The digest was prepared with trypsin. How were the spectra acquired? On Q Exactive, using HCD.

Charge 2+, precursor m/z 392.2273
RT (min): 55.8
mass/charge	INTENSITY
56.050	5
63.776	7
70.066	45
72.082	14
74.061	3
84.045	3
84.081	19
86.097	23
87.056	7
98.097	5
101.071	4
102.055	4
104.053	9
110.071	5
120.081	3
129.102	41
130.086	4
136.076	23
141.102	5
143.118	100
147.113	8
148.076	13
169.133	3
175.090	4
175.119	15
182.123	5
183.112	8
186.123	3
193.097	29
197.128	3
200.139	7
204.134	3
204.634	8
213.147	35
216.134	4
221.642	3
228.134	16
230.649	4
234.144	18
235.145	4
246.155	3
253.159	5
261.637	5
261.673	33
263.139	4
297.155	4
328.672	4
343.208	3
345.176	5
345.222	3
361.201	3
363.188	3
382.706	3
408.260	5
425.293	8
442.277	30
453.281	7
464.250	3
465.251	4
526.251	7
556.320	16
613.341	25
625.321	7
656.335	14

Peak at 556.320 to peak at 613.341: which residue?
That is a gap of 57.021, so it matches glycine (G) (residue mass 57.021).

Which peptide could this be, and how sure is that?
(cam)-LGNPVAR
Reliability: fairly high

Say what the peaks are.
70.066 (P immonium); 72.082 (V immonium); 86.097 (L/I immonium); 87.056 (N immonium); 143.118 (a(1)); 169.133 (internal PV-CO); 175.119 (y(1)); 197.128 (internal PV); 200.139 (a(2)); 221.642 (y(4)++); 228.134 (b(2)); 246.155 (y(2)); 345.222 (y(3)); 442.277 (y(4)); 556.320 (y(5)); 613.341 (y(6))

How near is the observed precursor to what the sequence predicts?
The calculated m/z is 392.2272, so the error is +0.2 ppm.